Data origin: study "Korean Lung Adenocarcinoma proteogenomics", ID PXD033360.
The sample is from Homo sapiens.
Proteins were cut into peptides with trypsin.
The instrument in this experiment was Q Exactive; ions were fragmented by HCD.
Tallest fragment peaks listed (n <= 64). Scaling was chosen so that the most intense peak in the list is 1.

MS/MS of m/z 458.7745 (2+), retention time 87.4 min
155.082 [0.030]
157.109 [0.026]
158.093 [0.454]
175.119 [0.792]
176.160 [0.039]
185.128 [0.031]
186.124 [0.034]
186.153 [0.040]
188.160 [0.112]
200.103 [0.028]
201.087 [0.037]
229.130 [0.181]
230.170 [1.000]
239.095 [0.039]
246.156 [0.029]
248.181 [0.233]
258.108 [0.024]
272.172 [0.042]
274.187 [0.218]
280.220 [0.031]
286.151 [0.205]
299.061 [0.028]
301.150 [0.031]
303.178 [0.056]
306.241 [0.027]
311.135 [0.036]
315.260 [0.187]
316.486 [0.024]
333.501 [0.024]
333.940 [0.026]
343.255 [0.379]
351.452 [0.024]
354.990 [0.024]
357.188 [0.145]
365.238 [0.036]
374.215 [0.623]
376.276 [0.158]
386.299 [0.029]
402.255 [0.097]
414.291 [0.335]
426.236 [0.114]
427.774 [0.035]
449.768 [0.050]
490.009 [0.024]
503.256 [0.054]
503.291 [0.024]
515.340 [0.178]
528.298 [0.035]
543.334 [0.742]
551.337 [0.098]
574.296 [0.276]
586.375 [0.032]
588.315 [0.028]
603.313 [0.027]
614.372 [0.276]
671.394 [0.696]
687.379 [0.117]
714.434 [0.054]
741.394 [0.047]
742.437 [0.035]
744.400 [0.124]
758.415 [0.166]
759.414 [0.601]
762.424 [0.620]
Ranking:
1. (tmt)-LAEAGAR (99%)
Precursor mass error: +0.4 ppm
Matched intensity: 67%
Bonds covered: 6 of 6
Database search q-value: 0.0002
Protein match: Multifunctional protein CAD (CAD, P27708)
Position in protein: 1522-1528
Interpreted peaks:
ion	m/z
y1	175.12
y2	246.16
y3	303.18
y4	374.22
y5	503.26
y6	574.30
b1	343.26
b2	414.29
b3	543.33
b4	614.37
b5	671.39
b6	742.44
y1-H2O	157.11
y1-NH3	158.09
y2-NH3	229.13
y3-NH3	286.15
y4-NH3	357.19
a1	315.26
a2	386.30
a3	515.34
a4	586.38
a6	714.43
prec-H2O++	449.77
internal AGA	200.10
internal AE	201.09
internal EAG	258.11
intact tag	230.17